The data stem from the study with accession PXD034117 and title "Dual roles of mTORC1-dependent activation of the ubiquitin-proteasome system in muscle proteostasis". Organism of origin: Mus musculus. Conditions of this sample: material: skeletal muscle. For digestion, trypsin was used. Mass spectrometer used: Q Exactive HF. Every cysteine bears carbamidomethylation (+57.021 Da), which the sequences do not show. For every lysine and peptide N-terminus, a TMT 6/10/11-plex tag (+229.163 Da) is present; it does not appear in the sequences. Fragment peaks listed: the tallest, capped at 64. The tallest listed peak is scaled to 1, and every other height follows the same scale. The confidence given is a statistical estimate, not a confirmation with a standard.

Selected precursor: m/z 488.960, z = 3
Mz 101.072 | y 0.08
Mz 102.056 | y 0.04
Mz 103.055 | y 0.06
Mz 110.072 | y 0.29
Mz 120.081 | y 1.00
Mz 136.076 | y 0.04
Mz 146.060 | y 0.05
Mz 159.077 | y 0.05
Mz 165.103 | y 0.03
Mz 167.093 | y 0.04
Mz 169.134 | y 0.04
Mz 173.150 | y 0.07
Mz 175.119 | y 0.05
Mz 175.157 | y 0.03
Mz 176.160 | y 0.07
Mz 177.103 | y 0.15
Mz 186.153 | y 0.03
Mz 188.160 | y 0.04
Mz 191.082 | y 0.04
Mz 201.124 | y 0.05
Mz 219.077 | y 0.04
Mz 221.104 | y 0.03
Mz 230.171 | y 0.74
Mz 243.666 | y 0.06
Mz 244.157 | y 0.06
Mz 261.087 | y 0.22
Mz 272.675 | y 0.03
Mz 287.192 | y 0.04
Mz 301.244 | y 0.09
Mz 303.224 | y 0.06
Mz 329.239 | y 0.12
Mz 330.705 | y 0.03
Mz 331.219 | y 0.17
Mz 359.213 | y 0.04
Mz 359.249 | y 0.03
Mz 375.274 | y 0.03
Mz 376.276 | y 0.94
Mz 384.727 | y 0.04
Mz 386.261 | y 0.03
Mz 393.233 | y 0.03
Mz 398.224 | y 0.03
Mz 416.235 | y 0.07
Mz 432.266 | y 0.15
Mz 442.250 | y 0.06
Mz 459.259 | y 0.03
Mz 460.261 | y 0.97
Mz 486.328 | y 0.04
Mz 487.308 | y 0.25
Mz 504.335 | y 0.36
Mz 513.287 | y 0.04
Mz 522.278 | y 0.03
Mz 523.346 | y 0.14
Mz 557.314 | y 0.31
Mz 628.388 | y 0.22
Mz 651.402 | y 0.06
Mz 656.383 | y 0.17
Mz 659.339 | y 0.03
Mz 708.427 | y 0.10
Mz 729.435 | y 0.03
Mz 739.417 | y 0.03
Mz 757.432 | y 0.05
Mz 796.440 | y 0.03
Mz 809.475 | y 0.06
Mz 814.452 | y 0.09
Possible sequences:
1. TEPVTGFQK [0.90]
Mods: only the fixed ones
Share of listed intensity explained: 74%
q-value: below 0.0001
Source protein: Lipoamide acyltransferase component of branched-chain alpha-keto acid dehydrogenase complex, mitochondrial (Dbt, P53395)
Position in protein: 253-261
Protein's organism: Mus musculus
Measured neutral mass: 1463.858 Da
Assigned peaks:
Mz 101.072 | y 0.08 | assignment Q immonium
Mz 102.056 | y 0.04 | assignment E immonium
Mz 103.055 | y 0.06 | assignment ?
Mz 110.072 | y 0.29 | assignment ?
Mz 120.081 | y 1.00 | assignment F immonium
Mz 136.076 | y 0.04 | assignment ?
Mz 146.060 | y 0.05 | assignment ?
Mz 159.077 | y 0.05 | assignment TG internal
Mz 165.103 | y 0.03 | assignment ?
Mz 167.093 | y 0.04 | assignment ?
Mz 169.134 | y 0.04 | assignment ?
Mz 173.150 | y 0.07 | assignment ?
Mz 175.119 | y 0.05 | assignment ?
Mz 175.157 | y 0.03 | assignment ?
Mz 176.160 | y 0.07 | assignment ?
Mz 177.103 | y 0.15 | assignment ?
Mz 186.153 | y 0.03 | assignment ?
Mz 188.160 | y 0.04 | assignment ?
Mz 191.082 | y 0.04 | assignment ?
Mz 201.124 | y 0.05 | assignment VT internal
Mz 219.077 | y 0.04 | assignment ?
Mz 221.104 | y 0.03 | assignment ?
Mz 230.171 | y 0.74 | assignment tag ion
Mz 243.666 | y 0.06 | assignment ?
Mz 244.157 | y 0.06 | assignment y2-NH3(2+)
Mz 261.087 | y 0.22 | assignment ?
Mz 272.675 | y 0.03 | assignment ?
Mz 287.192 | y 0.04 | assignment ?
Mz 301.244 | y 0.09 | assignment ?
Mz 303.224 | y 0.06 | assignment a1
Mz 329.239 | y 0.12 | assignment ?
Mz 330.705 | y 0.03 | assignment ?
Mz 331.219 | y 0.17 | assignment b1
Mz 359.213 | y 0.04 | assignment ?
Mz 359.249 | y 0.03 | assignment y1-NH3
Mz 375.274 | y 0.03 | assignment ?
Mz 376.276 | y 0.94 | assignment y1
Mz 384.727 | y 0.04 | assignment ?
Mz 386.261 | y 0.03 | assignment ?
Mz 393.233 | y 0.03 | assignment ?
Mz 398.224 | y 0.03 | assignment ?
Mz 416.235 | y 0.07 | assignment ?
Mz 432.266 | y 0.15 | assignment a2
Mz 442.250 | y 0.06 | assignment b2-H2O
Mz 459.259 | y 0.03 | assignment ?
Mz 460.261 | y 0.97 | assignment b2
Mz 486.328 | y 0.04 | assignment y2-H2O
Mz 487.308 | y 0.25 | assignment y2-NH3
Mz 504.335 | y 0.36 | assignment y2
Mz 513.287 | y 0.04 | assignment ?
Mz 522.278 | y 0.03 | assignment ?
Mz 523.346 | y 0.14 | assignment ?
Mz 557.314 | y 0.31 | assignment b3
Mz 628.388 | y 0.22 | assignment a4
Mz 651.402 | y 0.06 | assignment y3
Mz 656.383 | y 0.17 | assignment b4
Mz 659.339 | y 0.03 | assignment ?
Mz 708.427 | y 0.10 | assignment y4
Mz 729.435 | y 0.03 | assignment a5
Mz 739.417 | y 0.03 | assignment b5-H2O
Mz 757.432 | y 0.05 | assignment b5
Mz 796.440 | y 0.03 | assignment b6-H2O
Mz 809.475 | y 0.06 | assignment y5
Mz 814.452 | y 0.09 | assignment b6